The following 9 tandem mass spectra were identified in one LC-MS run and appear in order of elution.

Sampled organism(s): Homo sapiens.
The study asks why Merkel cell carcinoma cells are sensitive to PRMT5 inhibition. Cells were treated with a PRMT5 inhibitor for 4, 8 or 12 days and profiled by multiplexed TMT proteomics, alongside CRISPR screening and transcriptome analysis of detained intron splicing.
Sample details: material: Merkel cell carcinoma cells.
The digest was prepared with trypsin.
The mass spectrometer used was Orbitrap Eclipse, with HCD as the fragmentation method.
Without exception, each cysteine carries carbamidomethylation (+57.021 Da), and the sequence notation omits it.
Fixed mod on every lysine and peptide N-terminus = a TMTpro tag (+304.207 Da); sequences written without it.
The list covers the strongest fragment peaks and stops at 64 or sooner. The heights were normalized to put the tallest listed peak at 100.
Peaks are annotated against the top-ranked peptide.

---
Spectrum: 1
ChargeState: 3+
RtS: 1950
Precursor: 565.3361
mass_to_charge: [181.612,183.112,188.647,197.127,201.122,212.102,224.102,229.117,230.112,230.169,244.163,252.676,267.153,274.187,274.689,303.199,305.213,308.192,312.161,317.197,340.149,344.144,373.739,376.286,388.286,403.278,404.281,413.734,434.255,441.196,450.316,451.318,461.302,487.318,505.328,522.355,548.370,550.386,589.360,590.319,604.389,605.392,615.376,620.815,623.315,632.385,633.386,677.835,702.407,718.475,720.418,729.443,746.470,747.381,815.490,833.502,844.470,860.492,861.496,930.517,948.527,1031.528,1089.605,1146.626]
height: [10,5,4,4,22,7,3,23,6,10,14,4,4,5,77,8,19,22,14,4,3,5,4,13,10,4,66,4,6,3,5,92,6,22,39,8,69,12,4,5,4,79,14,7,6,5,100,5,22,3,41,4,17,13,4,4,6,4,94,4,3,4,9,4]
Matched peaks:
| m/z | ion |
|---|---|
| 201.122 | internal LD-CO |
| 212.102 | internal TQ-H2O |
| 229.117 | internal LD |
| 230.112 | internal TQ |
| 274.689 | y2^2 |
| 303.199 | y3^2 |
| 305.213 | tag ion |
| 344.144 | internal DLD |
| 376.286 | a1 |
| 404.281 | b1 |
| 451.318 | y1 |
| 487.318 | b2-H2O |
| 505.328 | b2 |
| 548.370 | y2 |
| 605.392 | y3 |
| 615.376 | b3-H2O |
| 633.386 | b3 |
| 702.407 | y4-H2O |
| 718.475 | a4 |
| 720.418 | y4 |
| 729.443 | b4-NH3 |
| 746.470 | b4 |
| 815.490 | y5-H2O |
| 833.502 | y5 |
| 844.470 | b5-NH3 |
| 861.496 | b5 |
| 930.517 | y6-H2O |
| 948.527 | y6 |
| 1089.605 | b7 |
| 1146.626 | b8 |
Plausible peptides:
1) VTQLDLDGPK, confident
Theoretical neutral mass: 1692.9907 Da
Precursor mass error: -2.5 ppm
Intensity explained: 79%
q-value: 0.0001
Order not fixed by the main ion series: none

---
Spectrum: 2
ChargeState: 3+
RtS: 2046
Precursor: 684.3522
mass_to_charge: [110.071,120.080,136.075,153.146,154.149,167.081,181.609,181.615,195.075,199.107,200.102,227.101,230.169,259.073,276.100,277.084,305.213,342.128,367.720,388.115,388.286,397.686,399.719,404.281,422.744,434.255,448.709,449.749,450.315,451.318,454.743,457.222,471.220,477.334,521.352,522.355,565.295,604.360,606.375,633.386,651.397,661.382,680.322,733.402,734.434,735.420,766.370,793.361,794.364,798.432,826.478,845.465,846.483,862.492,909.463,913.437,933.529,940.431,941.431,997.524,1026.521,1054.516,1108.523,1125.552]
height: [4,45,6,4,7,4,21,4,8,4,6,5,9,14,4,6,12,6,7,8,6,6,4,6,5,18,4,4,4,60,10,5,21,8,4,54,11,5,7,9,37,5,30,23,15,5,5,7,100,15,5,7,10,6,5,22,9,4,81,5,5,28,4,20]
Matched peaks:
| m/z | ion |
|---|---|
| 120.080 | immonium F |
| 200.102 | internal AQ |
| 259.073 | internal M(+15.99)E-H2O |
| 276.100 | internal QM(+15.99) |
| 277.084 | internal M(+15.99)E |
| 305.213 | tag ion |
| 367.720 | y4-CH4SO^2 |
| 399.719 | y4^2 |
| 434.255 | b1 |
| 451.318 | y1 |
| 454.743 | y5-H2O^2 |
| 522.355 | y2 |
| 565.295 | b2 |
| 633.386 | y3-H2O |
| 651.397 | y3 |
| 680.322 | b3 |
| 734.434 | y4-CH4SO |
| 766.370 | a4 |
| 794.364 | b4 |
| 798.432 | y4 |
| 862.492 | y5-CH4SO |
| 909.463 | y5-NH3 |
| 913.437 | a5 |
| 933.529 | y6-CH4SO |
| 941.431 | b5 |
| 997.524 | y6 |
| 1026.521 | a6 |
| 1054.516 | b6 |
| 1108.523 | b7-NH3 |
| 1125.552 | b7 |
Plausible peptides:
1) EMDNFLAQM(+15.99)EAK, confident
Theoretical neutral mass: 2050.0360 Da
Precursor mass error: -0.6 ppm
Intensity explained: 73%
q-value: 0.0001
Order not fixed by the main ion series: none

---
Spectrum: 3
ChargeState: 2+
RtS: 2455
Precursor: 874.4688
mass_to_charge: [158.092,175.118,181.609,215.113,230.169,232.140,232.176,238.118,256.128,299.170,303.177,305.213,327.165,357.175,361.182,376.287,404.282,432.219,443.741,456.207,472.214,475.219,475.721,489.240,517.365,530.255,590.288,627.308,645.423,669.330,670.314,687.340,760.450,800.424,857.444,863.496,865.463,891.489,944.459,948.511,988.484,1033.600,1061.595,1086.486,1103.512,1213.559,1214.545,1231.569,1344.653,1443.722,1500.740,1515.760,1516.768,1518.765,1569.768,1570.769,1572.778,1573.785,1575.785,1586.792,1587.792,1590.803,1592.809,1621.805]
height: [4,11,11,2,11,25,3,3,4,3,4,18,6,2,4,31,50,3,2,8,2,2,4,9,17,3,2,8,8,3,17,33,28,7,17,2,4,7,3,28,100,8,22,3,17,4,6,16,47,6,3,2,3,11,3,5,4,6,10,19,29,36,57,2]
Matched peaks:
| m/z | ion |
|---|---|
| 158.092 | y1-NH3 |
| 175.118 | y1 |
| 215.113 | y2-NH3 |
| 232.140 | y2 |
| 238.118 | internal PTG-H2O |
| 256.128 | internal PTG |
| 305.213 | tag ion |
| 327.165 | internal PTGA |
| 357.175 | internal LQD |
| 361.182 | y3 |
| 376.287 | a1 |
| 404.282 | b1 |
| 432.219 | y4 |
| 456.207 | internal PTGAE |
| 472.214 | y5-NH3 |
| 489.240 | y5 |
| 517.365 | b2 |
| 590.288 | y6 |
| 645.423 | b3 |
| 669.330 | y7-H2O |
| 670.314 | y7-NH3 |
| 687.340 | y7 |
| 760.450 | b4 |
| 800.424 | y8 |
| 857.444 | y9 |
| 863.496 | a5 |
| 865.463 | parent-H2O^2 |
| 891.489 | b5 |
| 948.511 | b6 |
| 988.484 | y10 |
| 1033.600 | a7 |
| 1061.595 | b7 |
| 1086.486 | y11-NH3 |
| 1103.512 | y11 |
| 1213.559 | y12-H2O |
| 1214.545 | y12-NH3 |
| 1231.569 | y12 |
| 1344.653 | y13 |
Plausible peptides:
1) VLQDMGLPTGAEGR, confident
Theoretical neutral mass: 1746.9259 Da
Precursor mass error: -1.6 ppm
Intensity explained: 70%
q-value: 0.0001
Order not fixed by the main ion series: none

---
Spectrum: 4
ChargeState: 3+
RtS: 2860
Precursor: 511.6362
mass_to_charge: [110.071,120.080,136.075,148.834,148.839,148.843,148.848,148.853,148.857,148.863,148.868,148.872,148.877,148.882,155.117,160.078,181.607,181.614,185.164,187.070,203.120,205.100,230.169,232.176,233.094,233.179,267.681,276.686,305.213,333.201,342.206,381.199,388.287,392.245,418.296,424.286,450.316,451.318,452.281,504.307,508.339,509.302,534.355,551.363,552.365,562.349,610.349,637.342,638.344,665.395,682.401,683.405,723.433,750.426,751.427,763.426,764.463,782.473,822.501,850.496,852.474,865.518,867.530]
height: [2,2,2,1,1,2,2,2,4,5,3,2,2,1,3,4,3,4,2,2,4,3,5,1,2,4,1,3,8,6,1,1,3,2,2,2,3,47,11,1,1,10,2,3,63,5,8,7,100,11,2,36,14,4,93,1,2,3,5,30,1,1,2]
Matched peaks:
| m/z | ion |
|---|---|
| 120.080 | immonium F |
| 187.070 | internal GE |
| 205.100 | internal MT-CO |
| 233.094 | internal MT |
| 267.681 | y2-H2O^2 |
| 276.686 | y2^2 |
| 305.213 | tag ion |
| 333.201 | y3-H2O^2 |
| 342.206 | y3^2 |
| 424.286 | a1 |
| 451.318 | y1 |
| 452.281 | b1 |
| 509.302 | b2 |
| 534.355 | y2-H2O |
| 552.365 | y2 |
| 610.349 | a3 |
| 638.344 | b3 |
| 665.395 | y3-H2O |
| 683.405 | y3 |
| 723.433 | a4 |
| 751.427 | b4 |
| 764.463 | y4-H2O |
| 782.473 | y4 |
| 822.501 | a5 |
| 850.496 | b5 |
Plausible peptides:
1) FGELVMTK, confident
Theoretical neutral mass: 1531.8929 Da
Precursor mass error: -4.0 ppm
Intensity explained: 83%
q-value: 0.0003
Order not fixed by the main ion series: none

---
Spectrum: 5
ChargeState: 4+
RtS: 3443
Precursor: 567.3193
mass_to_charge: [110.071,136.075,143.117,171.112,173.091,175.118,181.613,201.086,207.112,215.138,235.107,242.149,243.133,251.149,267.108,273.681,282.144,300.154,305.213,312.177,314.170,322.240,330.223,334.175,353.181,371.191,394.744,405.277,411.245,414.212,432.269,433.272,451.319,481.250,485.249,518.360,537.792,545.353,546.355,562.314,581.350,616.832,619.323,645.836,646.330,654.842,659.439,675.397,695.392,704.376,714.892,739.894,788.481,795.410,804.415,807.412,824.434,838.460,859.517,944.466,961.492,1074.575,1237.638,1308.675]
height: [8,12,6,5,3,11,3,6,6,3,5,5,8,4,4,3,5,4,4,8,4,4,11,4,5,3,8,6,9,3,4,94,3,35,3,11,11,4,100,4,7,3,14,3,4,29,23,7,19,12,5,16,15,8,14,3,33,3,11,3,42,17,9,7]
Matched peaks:
| m/z | ion |
|---|---|
| 110.071 | immonium H |
| 136.075 | immonium Y |
| 143.117 | internal AV-CO |
| 171.112 | internal AV |
| 173.091 | internal EA-CO |
| 175.118 | y1 |
| 201.086 | internal EA |
| 207.112 | internal AY-CO |
| 215.138 | internal LE-CO |
| 235.107 | internal AY |
| 242.149 | internal AVA |
| 243.133 | internal LE |
| 251.149 | internal LH |
| 267.108 | internal HE |
| 282.144 | internal EAV-H2O |
| 300.154 | internal EAV |
| 305.213 | tag ion |
| 312.177 | y2 |
| 314.170 | internal LEA |
| 334.175 | internal VAY |
| 371.191 | internal EAVA |
| 405.277 | a1 |
| 411.245 | y3 |
| 414.212 | internal YLH |
| 433.272 | b1 |
| 481.250 | y8^2 |
| 485.249 | internal AYLH |
| 518.360 | a2 |
| 537.792 | y9^2 |
| 546.355 | b2 |
| 581.350 | y5 |
| 619.323 | y10^2 |
| 645.836 | y11-H2O^2 |
| 646.330 | y11-NH3^2 |
| 654.842 | y11^2 |
| 659.439 | b3 |
| 695.392 | y6 |
| 704.376 | y12^2 |
| 739.894 | y13^2 |
| 788.481 | b4 |
| 795.410 | y14-H2O^2 |
| 804.415 | y14^2 |
| 807.412 | y7-NH3 |
| 824.434 | y7 |
| 859.517 | b5 |
| 944.466 | y8-NH3 |
| 961.492 | y8 |
| 1074.575 | y9 |
| 1237.638 | y10 |
| 1308.675 | y11 |
Plausible peptides:
1) QILEAVAYLHENGIVHR, confident
Theoretical neutral mass: 2265.2554 Da
Precursor mass error: -3.2 ppm
Intensity explained: 91%
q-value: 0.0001
Order not fixed by the main ion series: G13-I14

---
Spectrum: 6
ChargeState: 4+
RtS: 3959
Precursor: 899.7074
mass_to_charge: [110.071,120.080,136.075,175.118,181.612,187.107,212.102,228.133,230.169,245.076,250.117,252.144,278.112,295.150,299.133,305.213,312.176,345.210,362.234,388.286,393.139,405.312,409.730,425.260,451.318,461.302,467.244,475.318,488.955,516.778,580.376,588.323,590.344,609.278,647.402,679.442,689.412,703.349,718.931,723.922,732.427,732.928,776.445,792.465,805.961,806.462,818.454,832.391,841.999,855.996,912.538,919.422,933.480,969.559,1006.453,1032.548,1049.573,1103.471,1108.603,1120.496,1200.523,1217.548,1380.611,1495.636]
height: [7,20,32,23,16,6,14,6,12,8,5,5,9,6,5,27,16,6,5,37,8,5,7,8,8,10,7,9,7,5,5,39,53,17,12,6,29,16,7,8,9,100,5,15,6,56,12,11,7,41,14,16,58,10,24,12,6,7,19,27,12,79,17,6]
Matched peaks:
| m/z | ion |
|---|---|
| 110.071 | immonium H |
| 120.080 | immonium F |
| 136.075 | immonium Y |
| 175.118 | y1 |
| 212.102 | internal PN |
| 228.133 | internal IN |
| 245.076 | internal ED |
| 250.117 | internal NY-CO |
| 278.112 | internal NY |
| 295.150 | y2-NH3 |
| 299.133 | internal PNS |
| 305.213 | tag ion |
| 312.176 | y2 |
| 362.234 | b1 |
| 393.139 | internal NYD |
| 425.260 | y3 |
| 475.318 | b2 |
| 580.376 | internal KF |
| 588.323 | y4 |
| 590.344 | b3 |
| 609.278 | y10^2 |
| 647.402 | internal DVK |
| 679.442 | internal VKF |
| 689.412 | b4 |
| 703.349 | y5 |
| 723.922 | b8-H2O^2 |
| 732.928 | b8^2 |
| 776.445 | internal EDVK |
| 806.462 | b9^2 |
| 818.454 | b5 |
| 832.391 | y6 |
| 855.996 | b10^2 |
| 912.538 | b11^2 |
| 919.422 | y7 |
| 933.480 | b6 |
| 969.559 | b12^2 |
| 1006.453 | y8 |
| 1032.548 | b7 |
| 1103.471 | y9-NH3 |
| 1108.603 | b14^2 |
| 1120.496 | y9 |
| 1200.523 | y10-NH3 |
| 1217.548 | y10 |
| 1380.611 | y11 |
| 1495.636 | y12 |
Plausible peptides:
1) GLDVEDVKFVINYDYPNSSEDYIHR, confident
Theoretical neutral mass: 3594.8128 Da
Precursor mass error: -3.4 ppm
Intensity explained: 83%
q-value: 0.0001
Order not fixed by the main ion series: none

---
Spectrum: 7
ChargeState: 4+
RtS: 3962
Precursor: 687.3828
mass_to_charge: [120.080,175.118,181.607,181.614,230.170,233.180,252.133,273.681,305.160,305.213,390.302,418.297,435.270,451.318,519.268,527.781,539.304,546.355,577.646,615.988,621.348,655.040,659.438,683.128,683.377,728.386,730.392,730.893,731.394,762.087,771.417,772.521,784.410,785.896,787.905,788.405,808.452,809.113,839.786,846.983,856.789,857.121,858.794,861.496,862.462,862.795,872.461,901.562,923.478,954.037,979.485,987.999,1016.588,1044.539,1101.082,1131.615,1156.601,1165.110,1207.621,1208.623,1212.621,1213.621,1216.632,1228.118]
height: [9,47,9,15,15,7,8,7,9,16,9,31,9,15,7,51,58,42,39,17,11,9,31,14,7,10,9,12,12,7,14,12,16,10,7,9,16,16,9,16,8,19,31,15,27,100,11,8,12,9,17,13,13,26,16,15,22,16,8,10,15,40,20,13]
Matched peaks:
| m/z | ion |
|---|---|
| 120.080 | immonium F |
| 175.118 | y1 |
| 305.160 | y2-NH3 |
| 305.213 | tag ion |
| 390.302 | a1 |
| 418.297 | b1 |
| 435.270 | y3 |
| 519.268 | y7-NH3^2 |
| 527.781 | y7^2 |
| 539.304 | y9^3 |
| 546.355 | b2 |
| 577.646 | y10^3 |
| 615.988 | y11^3 |
| 621.348 | y4 |
| 655.040 | b11^3 |
| 659.438 | b3 |
| 683.128 | parent-NH3^4 |
| 683.377 | parent-NH3^4 iso1 |
| 771.417 | b13^3 |
| 772.521 | b4 |
| 784.410 | y5 |
| 808.452 | y9^2 |
| 809.113 | b14^3 |
| 846.983 | b9^2 |
| 901.562 | b5 |
| 923.478 | y11^2 |
| 979.485 | y12-NH3^2 |
| 987.999 | y12^2 |
| 1016.588 | b6 |
| 1044.539 | y13^2 |
| 1101.082 | y14^2 |
| 1131.615 | b7 |
| 1156.601 | y15-NH3^2 |
| 1165.110 | y15^2 |
Plausible peptides:
1) LQLLEDDKENRYWIFR, confident
Theoretical neutral mass: 2745.5099 Da
Precursor mass error: -2.8 ppm
Intensity explained: 58%
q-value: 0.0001
Order not fixed by the main ion series: K8-E9, N10-R11

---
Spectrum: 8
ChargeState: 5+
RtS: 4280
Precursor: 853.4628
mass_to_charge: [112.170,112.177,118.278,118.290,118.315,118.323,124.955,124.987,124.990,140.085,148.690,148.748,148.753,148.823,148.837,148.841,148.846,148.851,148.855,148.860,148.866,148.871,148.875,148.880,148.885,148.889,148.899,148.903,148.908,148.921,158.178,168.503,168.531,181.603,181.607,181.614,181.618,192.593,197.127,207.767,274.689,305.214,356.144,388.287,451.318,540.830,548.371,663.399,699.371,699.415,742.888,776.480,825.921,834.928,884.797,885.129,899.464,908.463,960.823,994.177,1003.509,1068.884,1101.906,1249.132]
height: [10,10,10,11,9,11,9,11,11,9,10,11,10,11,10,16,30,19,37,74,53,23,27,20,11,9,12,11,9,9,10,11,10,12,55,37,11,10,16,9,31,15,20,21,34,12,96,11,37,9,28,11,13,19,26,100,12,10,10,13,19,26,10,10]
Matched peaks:
| m/z | ion |
|---|---|
| 274.689 | y2^2 |
| 305.214 | tag ion |
| 356.144 | internal PEE |
| 451.318 | y1 |
| 540.830 | b4^2 |
| 548.371 | y2 |
| 663.399 | y3 |
| 699.371 | b7^2 |
| 742.888 | b8^2 |
| 776.480 | y4 |
| 825.921 | b10-H2O^2 |
| 834.928 | b10^2 |
| 885.129 | b15^3 |
| 899.464 | b11-H2O^2 |
| 908.463 | b11^2 |
| 1003.509 | b18^3 |
| 1068.884 | b20^3 |
| 1101.906 | b21^3 |
Plausible peptides:
1) KLDDDSDSPSFFEEKPEEPVVLALDPK, confident
Theoretical neutral mass: 4262.2992 Da
Precursor mass error: -5.1 ppm
Intensity explained: 39%
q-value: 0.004
Order not fixed by the main ion series: K1-D4, D5-D7, P9-S10, F12-K15, P16-E18, P19-V20, L22-A23

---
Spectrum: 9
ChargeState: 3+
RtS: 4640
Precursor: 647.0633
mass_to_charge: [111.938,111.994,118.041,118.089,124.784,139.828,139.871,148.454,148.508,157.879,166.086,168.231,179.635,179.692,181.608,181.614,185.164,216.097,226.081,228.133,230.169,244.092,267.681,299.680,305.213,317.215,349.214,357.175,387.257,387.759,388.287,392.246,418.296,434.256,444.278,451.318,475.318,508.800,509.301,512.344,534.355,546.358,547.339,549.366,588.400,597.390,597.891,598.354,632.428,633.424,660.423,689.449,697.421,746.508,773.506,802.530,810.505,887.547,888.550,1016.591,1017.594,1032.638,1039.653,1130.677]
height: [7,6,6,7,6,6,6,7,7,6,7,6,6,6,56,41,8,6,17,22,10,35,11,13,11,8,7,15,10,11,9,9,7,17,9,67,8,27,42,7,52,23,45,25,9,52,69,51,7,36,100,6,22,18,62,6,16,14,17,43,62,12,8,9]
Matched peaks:
| m/z | ion |
|---|---|
| 267.681 | y2-CH4SO^2 |
| 299.680 | y2^2 |
| 305.213 | tag ion |
| 317.215 | y3-CH4SO^2 |
| 349.214 | y3^2 |
| 357.175 | internal INE |
| 434.256 | b1 |
| 451.318 | y1 |
| 534.355 | y2-CH4SO |
| 547.339 | b2 |
| 598.354 | y2 |
| 632.428 | a3 |
| 633.424 | y3-CH4SO |
| 660.423 | b3 |
| 697.421 | y3 |
| 746.508 | y4-CH4SO |
| 773.506 | b4 |
| 810.505 | y4 |
| 887.547 | b5 |
| 1016.591 | b6 |
Plausible peptides:
1) ELIINEILVM(+15.99)K, confident
Theoretical neutral mass: 1938.1721 Da
Precursor mass error: -2.1 ppm
Intensity explained: 46%
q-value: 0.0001
Order not fixed by the main ion series: none